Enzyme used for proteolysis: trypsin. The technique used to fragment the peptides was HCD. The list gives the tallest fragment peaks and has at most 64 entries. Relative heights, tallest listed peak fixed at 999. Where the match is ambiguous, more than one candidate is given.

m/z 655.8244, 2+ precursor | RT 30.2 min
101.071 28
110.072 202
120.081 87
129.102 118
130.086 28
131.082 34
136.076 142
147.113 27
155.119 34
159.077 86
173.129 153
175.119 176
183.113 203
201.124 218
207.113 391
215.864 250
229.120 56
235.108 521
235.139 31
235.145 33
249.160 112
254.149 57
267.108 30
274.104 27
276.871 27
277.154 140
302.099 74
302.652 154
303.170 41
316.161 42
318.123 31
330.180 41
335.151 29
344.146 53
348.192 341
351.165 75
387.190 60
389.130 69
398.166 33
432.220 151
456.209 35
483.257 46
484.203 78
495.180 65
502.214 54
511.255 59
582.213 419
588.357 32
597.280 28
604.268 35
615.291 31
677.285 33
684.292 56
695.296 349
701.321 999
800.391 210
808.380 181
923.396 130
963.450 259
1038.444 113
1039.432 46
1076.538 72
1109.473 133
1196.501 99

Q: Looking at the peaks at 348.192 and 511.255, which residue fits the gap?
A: The residue mass of tyrosine (Y) is 163.063, which matches the gap of 163.063.

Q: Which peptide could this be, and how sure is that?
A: SFLYVPGDQER
Confidence: 99%
Could also be: none close

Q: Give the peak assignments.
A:
y6: 701.321
b2: 235.108
a2: 207.113
b3: 348.192
y8: 963.450
y7: 800.391
y1: 175.119
y3: 432.220
imm Y: 136.076
LY internal: 277.154
LY-CO internal: 249.160
imm F: 120.081
y6^2: 351.165
y9: 1076.538
b4: 511.255
VPG internal: 254.149
y6-NH3: 684.292
a4: 483.257
b3-H2O: 330.180
y5: 604.268
PGDQ internal: 398.166
imm Q: 101.071

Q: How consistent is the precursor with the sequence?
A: Computed m/z 655.8224, giving +3.0 ppm error.